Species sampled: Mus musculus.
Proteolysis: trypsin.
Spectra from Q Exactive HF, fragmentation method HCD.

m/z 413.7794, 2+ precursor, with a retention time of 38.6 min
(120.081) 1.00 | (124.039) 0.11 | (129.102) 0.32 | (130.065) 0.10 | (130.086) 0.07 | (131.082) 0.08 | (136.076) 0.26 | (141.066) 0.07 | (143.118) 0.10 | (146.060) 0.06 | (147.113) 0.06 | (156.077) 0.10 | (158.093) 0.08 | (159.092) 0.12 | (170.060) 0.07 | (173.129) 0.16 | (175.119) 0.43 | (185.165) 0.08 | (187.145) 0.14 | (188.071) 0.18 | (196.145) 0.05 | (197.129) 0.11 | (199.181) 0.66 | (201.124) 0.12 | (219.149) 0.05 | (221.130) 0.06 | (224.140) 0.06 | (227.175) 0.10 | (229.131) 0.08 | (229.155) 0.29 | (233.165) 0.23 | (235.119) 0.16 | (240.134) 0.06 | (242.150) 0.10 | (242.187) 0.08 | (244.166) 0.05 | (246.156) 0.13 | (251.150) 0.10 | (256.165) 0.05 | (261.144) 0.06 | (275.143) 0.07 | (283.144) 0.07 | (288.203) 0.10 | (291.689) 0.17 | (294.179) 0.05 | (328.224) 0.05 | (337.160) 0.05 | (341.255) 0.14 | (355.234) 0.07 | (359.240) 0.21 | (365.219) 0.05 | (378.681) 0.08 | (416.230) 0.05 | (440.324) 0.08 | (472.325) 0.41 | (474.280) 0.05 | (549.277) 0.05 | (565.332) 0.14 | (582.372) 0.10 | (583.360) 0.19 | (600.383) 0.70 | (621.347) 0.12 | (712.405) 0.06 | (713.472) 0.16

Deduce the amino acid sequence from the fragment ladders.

The precursor's neutral mass is 825.544 Da, given m/z 413.7794 and charge 2+.

The y ions, taken from the C-terminus, build up from water plus a proton (19.018):
y1 175.119: +156.101 = R
y2 246.156: +71.037 = A
y3 359.240: +113.084 = L/I
y4 472.325: +113.085 = L/I
y5 600.383: +128.058 = Q
y6 713.472: +113.089 = L/I
Delta mass, final y ion to intact peptide (MH+): 113.08 = L/I

b ladder (N-terminus first), start = proton (1.007):
b2 227.175: +226.168 = perhaps L/I + L/I
b3 355.234: +128.059 = Q

Matched to LLQLLAR, 825.544 Da calc. The steps do not tell L from I, so the letters chosen there are not shown by the ladders.

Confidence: very high, 99%
Matched peaks: {"y1-NH3": 158.093, "y1": 175.119, "a2": 199.181, "b2": 227.175, "y2-NH3": 229.131, "y2": 246.156, "b3": 355.234, "y3": 359.240, "y4": 472.325, "y5-NH3": 583.360, "y5": 600.383, "y6": 713.472}